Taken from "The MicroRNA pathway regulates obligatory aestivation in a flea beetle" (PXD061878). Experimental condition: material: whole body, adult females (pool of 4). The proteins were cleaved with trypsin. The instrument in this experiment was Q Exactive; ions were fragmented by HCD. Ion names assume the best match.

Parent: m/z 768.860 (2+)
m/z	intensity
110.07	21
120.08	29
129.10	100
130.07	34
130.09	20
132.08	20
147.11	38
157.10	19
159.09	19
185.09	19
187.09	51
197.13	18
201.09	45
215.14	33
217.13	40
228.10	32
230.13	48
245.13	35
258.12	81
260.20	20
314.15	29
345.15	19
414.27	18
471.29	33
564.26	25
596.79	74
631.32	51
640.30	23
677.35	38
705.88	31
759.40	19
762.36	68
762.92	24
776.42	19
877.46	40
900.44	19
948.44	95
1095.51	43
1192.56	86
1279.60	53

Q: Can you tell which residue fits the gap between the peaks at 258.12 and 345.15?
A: The distance between the peaks is 87.03, which fits the residue mass of serine (S), 87.03.

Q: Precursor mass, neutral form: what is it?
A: With 1.00728 as the proton mass, (m/z − 1.00728) × 2 = 1535.705 Da.

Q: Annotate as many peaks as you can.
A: 147.11 = y1 +K; 260.20 = y2 +L; 414.27 = y4 +PG; 471.29 = y5 +G; 631.32 = y6 +C[Carbamidomethyl]; 762.36 = y7 +M; 948.44 = y8 +W; 1095.51 = y9 +F; 1192.56 = y10 +P; 596.79 = y10^2; 1279.60 = y11 +S; 640.30 = y11^2; 258.12 = b2 +AW; 345.15 = b3 +S; 129.10 = y1-H2O; 130.09 = y1-NH3; 230.13 = a2; 157.10 = int. SP-CO; 185.09 = int. SP; 217.13 = int. PF-CO; 245.13 = int. PF; 120.08 = immonium F; 159.09 = immonium W

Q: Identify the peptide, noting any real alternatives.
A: AWSPFWMC[Carbamidomethyl]GPGLK (99%)

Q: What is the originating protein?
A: Glyoxylate reductase/hydroxypyruvate reductase (PSYICH_LOCUS15204, A0A9P0DAR6), residues 168 to 180.

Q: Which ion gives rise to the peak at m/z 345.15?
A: The peak at m/z 345.15 is the ion b3, which here means the first 3 residues (AWS), charge 1+.